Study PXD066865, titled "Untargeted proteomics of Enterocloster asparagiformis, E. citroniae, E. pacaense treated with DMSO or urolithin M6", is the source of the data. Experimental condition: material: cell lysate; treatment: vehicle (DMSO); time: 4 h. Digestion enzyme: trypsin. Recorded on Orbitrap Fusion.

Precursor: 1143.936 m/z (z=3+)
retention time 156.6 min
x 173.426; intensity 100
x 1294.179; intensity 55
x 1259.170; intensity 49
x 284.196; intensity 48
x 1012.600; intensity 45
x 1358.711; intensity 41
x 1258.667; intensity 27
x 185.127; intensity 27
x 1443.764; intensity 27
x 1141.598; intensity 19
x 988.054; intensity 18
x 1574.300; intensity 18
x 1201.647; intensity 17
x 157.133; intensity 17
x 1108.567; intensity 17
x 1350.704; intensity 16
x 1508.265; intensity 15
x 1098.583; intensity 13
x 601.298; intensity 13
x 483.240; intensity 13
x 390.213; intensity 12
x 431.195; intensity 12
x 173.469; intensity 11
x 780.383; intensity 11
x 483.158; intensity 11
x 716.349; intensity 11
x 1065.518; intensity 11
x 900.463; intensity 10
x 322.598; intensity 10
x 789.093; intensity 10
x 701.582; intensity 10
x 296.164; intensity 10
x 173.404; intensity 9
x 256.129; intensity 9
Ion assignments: 1012.600 y9 | 988.054 y18^2 | 1201.647 y22^2 | 1258.667 y23^2 | 1294.179 y24^2 | 1358.711 y25^2 | 1443.764 y27^2 | 1508.265 y28^2 | 185.127 b2 | 284.196 b3 | 601.298 b6 | 1141.598 b11 | 157.133 a2 | 431.195 internal MEGL | 1259.170 y23^2 isotope
Suggested sequence: ALVMEGLEANLGEQAIFDFGQALPVKEEVLAK
How sure: 90%
Competing matches: none
Calculated mass: 3428.7901 Da
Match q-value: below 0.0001
Neutral mass: 3428.786 Da
Residues whose order the peaks leave open: A1-L2, G12-Q14, A15-L23, P24-K32